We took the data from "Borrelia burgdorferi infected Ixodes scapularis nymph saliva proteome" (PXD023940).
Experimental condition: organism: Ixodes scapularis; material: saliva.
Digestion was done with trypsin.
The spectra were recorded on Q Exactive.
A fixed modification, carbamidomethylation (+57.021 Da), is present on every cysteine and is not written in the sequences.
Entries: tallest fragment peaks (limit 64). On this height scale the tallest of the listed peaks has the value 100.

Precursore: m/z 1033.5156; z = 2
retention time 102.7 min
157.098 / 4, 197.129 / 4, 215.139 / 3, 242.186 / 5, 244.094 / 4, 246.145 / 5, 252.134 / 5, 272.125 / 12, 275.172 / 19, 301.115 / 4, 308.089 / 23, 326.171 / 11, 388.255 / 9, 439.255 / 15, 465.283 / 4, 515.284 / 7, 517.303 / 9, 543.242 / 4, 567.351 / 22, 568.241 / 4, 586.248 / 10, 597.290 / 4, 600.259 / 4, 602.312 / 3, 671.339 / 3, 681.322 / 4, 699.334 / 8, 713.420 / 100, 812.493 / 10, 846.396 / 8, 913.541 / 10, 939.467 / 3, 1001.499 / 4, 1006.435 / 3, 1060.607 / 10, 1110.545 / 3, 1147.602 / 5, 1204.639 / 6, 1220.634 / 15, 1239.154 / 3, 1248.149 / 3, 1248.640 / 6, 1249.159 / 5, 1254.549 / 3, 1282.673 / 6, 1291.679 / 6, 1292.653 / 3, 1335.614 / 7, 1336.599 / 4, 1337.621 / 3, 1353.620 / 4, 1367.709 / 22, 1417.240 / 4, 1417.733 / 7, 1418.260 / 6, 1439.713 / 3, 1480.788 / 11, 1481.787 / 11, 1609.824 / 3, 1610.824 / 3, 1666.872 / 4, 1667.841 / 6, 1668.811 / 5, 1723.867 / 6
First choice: GVDAGGELFCFTVPVELKQ (99%)
Mods: only the fixed ones
Elemental formula: C93H144N22O29S
Calculated mass: 2065.0190 Da
Share of listed intensity explained: 72%
Bonds covered: 15 of 18
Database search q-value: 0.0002
Observed mass: 2065.017 Da
Order not shown by the fragments: G1-V2, P14-V15, K18-Q19
Interpreted peaks:
275.172  y2
388.255  y3
517.303  y4
713.420  y6
812.493  y7
913.541  y8
1060.607  y9
1220.634  y10
1367.709  y11
1480.788  y12
1609.824  y13
1666.872  y14
1723.867  y15
157.098  b2
272.125  b3
586.248  b7
699.334  b8
846.396  b9
1006.435  b10
1254.549  b12
1353.620  b13
602.312  y10-NH3++
568.241  b7-H2O
681.322  b8-H2O
1335.614  b13-H2O
671.339  a8
197.129  int. VP
242.186  int. LK
244.094  int. DAG
301.115  int. DAGG
326.171  int. PVE
439.255  int. PVEL
567.351  int. PVELK
1481.787  y12 isotope
1610.824  y13 isotope